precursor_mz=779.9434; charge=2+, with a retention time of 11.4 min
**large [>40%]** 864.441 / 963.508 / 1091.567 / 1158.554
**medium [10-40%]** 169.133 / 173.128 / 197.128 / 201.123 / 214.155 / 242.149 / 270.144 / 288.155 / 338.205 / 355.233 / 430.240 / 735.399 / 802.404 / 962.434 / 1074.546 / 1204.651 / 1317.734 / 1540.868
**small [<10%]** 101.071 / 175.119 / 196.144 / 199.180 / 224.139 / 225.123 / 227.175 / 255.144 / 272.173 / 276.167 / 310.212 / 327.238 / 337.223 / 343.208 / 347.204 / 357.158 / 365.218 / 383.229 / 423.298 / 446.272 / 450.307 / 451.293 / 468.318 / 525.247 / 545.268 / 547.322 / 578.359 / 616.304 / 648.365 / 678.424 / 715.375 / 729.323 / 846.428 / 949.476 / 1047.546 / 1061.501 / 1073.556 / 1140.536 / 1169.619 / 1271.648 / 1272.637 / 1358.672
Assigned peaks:
y(1) +R	175.12
y(2) +T	276.17
y(3) +A	347.20
y(4) +V	446.27
y(5) +T	547.32
y(6) +T	648.37
y(7) +S	735.40
y(8) +E	864.44
y(9) +V	963.51
y(10) +Q	1091.57
y(11) +L	1204.65
y(12) +L	1317.73
b(2) +QL	242.15
b(3) +L	355.23
b(4) +L	468.32
y(8)-H2O	846.43
y(10)-H2O	1073.56
y(10)-NH3	1074.55
b(2)-H2O	224.14
b(2)-NH3	225.12
b(3)-H2O	337.22
b(3)-NH3	338.21
b(4)-H2O	450.31
b(4)-NH3	451.29
b(5)-H2O	578.36
b(6)-NH3	678.42
a(1)	101.07
a(2)	214.16
a(3)	327.24
internal TV-CO	173.13
internal LL-CO	199.18
internal TV	201.12
internal LL	227.18
Rank 1: QLLLQVESTTVATR
Confidence: secure
Mods: none; Calculated monoisotopic mass: 1557.8726 Da; Precursor mass error: -0.2 ppm; Matched intensity: 58%; Bond coverage: 12 of 13; Precursor neutral mass: 1557.872 Da

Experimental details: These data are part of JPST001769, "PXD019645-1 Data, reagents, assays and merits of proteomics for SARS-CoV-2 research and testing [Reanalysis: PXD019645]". The proteins had been digested by trypsin. The experiment used Orbitrap Fusion Lumos as its mass spectrometer.